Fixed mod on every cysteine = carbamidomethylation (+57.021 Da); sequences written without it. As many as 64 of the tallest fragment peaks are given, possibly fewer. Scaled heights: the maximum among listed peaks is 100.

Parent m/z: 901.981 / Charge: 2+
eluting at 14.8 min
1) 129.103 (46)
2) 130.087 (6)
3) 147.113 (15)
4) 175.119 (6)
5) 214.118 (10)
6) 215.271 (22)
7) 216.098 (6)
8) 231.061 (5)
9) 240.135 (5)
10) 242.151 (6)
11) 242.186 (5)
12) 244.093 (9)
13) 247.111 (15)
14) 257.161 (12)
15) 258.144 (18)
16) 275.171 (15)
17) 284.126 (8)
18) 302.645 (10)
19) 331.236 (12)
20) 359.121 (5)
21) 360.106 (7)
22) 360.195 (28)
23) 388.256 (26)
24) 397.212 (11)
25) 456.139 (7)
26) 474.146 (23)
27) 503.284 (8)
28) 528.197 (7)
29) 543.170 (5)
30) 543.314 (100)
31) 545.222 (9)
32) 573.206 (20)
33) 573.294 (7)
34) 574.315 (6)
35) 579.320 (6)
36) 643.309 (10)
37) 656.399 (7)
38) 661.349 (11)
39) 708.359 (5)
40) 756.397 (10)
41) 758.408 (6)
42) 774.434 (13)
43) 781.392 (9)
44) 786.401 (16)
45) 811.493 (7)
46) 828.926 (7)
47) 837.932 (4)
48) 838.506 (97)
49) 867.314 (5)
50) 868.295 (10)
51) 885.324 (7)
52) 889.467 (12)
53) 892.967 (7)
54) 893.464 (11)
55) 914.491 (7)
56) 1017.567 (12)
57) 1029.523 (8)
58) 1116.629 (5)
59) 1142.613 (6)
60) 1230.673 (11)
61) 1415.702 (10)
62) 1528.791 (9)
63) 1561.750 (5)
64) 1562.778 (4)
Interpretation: KLSEDNVKDLSADLQK - very high, 99%
Monoisotopic mass: 1801.9422 Da
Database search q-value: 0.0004
Species: Brachypodium distachyon
Order not shown by the fragments: S3-D5
Fragment matches: 129.103 y1-H2O+ | 388.256 y3+ | 258.144 y2-NH3+ | 786.401 b7+ | 275.171 y2+ | 147.113 y1+ | 774.434 y7+ | 257.161 y2-H2O+ | 1017.567 y9+ | 889.467 y8+ | 1230.673 y11+ | 661.349 y6+ | 893.464 precursor-NH3++ | 1415.702 b13+ | 781.392 y14++ | 1528.791 b14+ | 1029.523 b9+ | 503.284 y4+ | 573.294 b5+ | 892.967 precursor-H2O++ | 828.926 b15++ | 914.491 b8+ | 1142.613 b10+ | 758.408 a7+ | 130.087 y1-NH3+ | 574.315 y5+ | 359.121 EDN internal | 708.359 b13++ | 242.186 b2+ | 1561.750 y14+ | 1116.629 y10+ | 837.932 y15++

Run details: The sample was sourced from Brachypodium distachyon. Sample conditions: material: leaf; health: healthy; extract: co-immunoprecipitation eluate, in-gel trypsin digest. Cleavage enzyme: trypsin. The measurements used Q Exactive HF as the mass spectrometer and HCD for fragmentation.